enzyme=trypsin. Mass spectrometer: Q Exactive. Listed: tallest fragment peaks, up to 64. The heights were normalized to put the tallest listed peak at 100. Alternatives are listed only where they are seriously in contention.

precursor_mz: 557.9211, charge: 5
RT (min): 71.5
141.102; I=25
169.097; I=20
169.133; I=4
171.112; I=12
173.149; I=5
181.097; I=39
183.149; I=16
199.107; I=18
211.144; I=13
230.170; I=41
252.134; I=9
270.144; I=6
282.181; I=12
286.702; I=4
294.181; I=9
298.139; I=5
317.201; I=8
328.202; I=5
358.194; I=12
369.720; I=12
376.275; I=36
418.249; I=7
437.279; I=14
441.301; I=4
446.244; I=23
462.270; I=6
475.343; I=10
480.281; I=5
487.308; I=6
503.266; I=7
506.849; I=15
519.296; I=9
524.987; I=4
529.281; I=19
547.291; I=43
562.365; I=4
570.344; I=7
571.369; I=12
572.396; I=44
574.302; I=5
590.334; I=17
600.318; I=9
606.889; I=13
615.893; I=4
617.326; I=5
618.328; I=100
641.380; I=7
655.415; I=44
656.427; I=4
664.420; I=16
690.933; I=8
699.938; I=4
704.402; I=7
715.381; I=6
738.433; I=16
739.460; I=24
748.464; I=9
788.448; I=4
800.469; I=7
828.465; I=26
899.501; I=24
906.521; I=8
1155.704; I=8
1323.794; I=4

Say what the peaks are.
mz,ion
376.275,y1
475.343,y2
572.396,y3
286.702,y3++
704.402,y8++
788.448,y10++
317.201,b1
446.244,b2
547.291,b3
618.328,b4
715.381,b5
828.465,b6
899.501,b7
506.849,y5-H3PO4++
571.369,y6-H3PO4++
606.889,y7-H3PO4++
655.415,y8-H3PO4++
690.933,y9-H3PO4++
739.460,y10-H3PO4++
529.281,b3-H2O
600.318,b4-H2O
418.249,a2
519.296,a3
590.334,a4
800.469,a6
141.102,internal AP-CO
169.097,internal AP
171.112,internal PT-CO
181.097,internal PT-H2O
183.149,internal PL-CO
199.107,internal PT
211.144,internal PL
252.134,internal TAP-H2O
270.144,internal TAP
282.181,internal APL
298.139,internal PAE
480.281,internal PLAPT
487.308,internal EK[+229.1629]
230.170,cleaved tag

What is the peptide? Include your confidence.
[+229.1629]-SETAPLAPTIPAPAEK[+229.1629]T[+79.9663]PVK[+229.1629]
ID confidence: almost certain

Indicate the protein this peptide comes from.
Histone H1.3 (H1-3, P16402), residues 2 to 21.

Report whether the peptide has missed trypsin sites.
1; cleavage was missed after K16.

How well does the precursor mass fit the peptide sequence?
The expected m/z is 557.9202, making the error +1.6 ppm.